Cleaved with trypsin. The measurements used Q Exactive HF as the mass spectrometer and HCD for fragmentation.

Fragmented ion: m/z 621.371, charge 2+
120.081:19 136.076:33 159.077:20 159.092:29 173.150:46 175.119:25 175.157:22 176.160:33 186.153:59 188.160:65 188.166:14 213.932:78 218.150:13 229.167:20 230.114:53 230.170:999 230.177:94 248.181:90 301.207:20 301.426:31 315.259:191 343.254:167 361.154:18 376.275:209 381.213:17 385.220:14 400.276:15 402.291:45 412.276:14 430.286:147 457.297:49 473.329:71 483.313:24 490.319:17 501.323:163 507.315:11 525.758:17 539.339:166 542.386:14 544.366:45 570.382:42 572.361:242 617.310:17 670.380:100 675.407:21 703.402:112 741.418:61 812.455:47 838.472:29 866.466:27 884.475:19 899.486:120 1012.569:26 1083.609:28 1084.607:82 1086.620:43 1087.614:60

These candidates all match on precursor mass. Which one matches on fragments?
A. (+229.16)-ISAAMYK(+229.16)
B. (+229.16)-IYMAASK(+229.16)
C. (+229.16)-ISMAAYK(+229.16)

A ((+229.16)-ISAAMYK(+229.16)). Matched b and y ions: 12 for A, 4 for B and 8 for C.

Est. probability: 99%
Ions assigned: y1 376.275, y2 539.339, y3 670.380, y4 741.418, y5 812.455, y6 899.486, b1 343.254, b2 430.286, b3 501.323, b4 572.361, b5 703.402, b6 866.466, b2-H2O 412.276, b3-H2O 483.313, a1 315.259, a2 402.291, a3 473.329, a4 544.366, a5 675.407, a6 838.472, int SA 159.077, int SAA 230.114, int SAAM 361.154, immonium Y 136.076, whole tag 230.170